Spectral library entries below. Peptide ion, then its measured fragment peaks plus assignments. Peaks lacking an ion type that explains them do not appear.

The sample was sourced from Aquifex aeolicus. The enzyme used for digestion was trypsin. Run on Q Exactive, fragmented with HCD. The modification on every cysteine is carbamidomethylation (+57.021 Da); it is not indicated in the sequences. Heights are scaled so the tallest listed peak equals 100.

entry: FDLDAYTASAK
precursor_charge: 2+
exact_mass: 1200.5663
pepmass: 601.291
mz_values: [201.123,229.117,235.108,263.102,477.266,592.281,640.326,711.367,826.394,939.474,1054.505]
intensity_values: [23,22,71,70,31,18,41,60,100,51,37]
ann: ["y(2)-NH3","DL internal","a(2)","b(2)","y(5)","p-H2O(2+)","y(6)","y(7)","y(8)","y(9)","y(10)"]
ID confidence: 99%

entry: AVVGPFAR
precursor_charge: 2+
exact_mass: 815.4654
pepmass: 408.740
mz_values: [155.082,157.097,158.092,171.113,171.149,175.119,199.144,245.642,270.181,274.154,302.149,323.687,373.186,393.225,473.250,490.277,530.272,547.299,629.343,646.368]
intensity_values: [2,3,2,35,3,14,1,18,2,3,2,2,1,5,4,24,6,68,5,100]
ann: ["GP internal","VG internal","y(1)-NH3","b(2)","VV-CO internal","y(1)","VV internal","y(4)(2+)","b(3)","y(5)(2+)","GPF internal","y(6)(2+)","GPFA internal","y(3)","y(4)-NH3","y(4)","y(5)-NH3","y(5)","y(6)-NH3","y(6)"]
ID confidence: 99%

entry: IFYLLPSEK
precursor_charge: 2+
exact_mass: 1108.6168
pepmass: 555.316
mz_values: [157.097,183.149,185.091,211.144,233.164,249.159,258.145,261.159,276.154,277.155,283.143,311.140,363.187,424.221,442.228,460.240,573.324,686.407,849.471,996.542]
intensity_values: [13,8,9,4,81,7,6,34,8,10,9,7,6,19,11,100,34,28,78,23]
ann: ["PS-CO internal","LP-CO internal","PS internal","LP internal","a(2)","YL-CO internal","y(2)-H2O","b(2)","y(2)","YL internal","FY-CO internal","FY internal","y(3)","b(3)","y(4)-H2O","y(4)","y(5)","y(6)","y(7)","y(8)"]
ID confidence: 99%

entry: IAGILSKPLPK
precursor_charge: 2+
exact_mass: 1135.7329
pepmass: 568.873
mz_values: [157.133,242.150,244.166,669.431,782.513,952.629]
intensity_values: [50,95,55,45,100,59]
ann: ["a(2)","b(3)","y(2)","y(6)","y(7)","y(9)"]
ID confidence: 99%

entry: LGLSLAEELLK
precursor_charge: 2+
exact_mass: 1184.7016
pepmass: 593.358
mz_values: [171.113,173.128,201.087,201.123,240.134,258.144,260.197,272.160,284.197,330.129,343.234,353.218,371.229,372.177,373.280,443.213,456.318,484.316,502.323,527.810,528.304,584.354,631.366,702.402,795.423,813.434,815.486,884.505,902.518,1015.603,1054.613,1072.623]
intensity_values: [25,12,3,13,6,10,10,5,9,7,3,20,11,4,10,12,4,3,11,3,5,3,19,70,4,4,46,5,100,14,4,47]
ann: ["b(2)","LS-CO internal","AE internal","LS internal","GLS-H2O internal","GLS internal","y(2)","SLA internal","b(3)","AEE internal","a(4)","b(4)-H2O","b(4)","EEL internal","y(3)","LAEE internal","a(5)","b(5)","y(4)","y(10)-H2O(2+)","y(10)-NH3(2+)","p-H2O(2+)","y(5)","y(6)","b(8)-H2O","b(8)","y(7)","y(8)-H2O","y(8)","y(9)","y(10)-H2O","y(10)"]
ID confidence: 99%

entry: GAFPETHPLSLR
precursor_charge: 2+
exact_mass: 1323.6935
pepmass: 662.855
mz_values: [175.119,276.134,412.241,525.290,585.375,598.827,722.431,823.476,1049.570]
intensity_values: [17,10,17,100,67,17,20,26,96]
ann: ["y(1)","b(3)","y(7)(2+)","y(9)(2+)","y(5)","y(10)(2+)","y(6)","y(7)","y(9)"]
ID confidence: 99%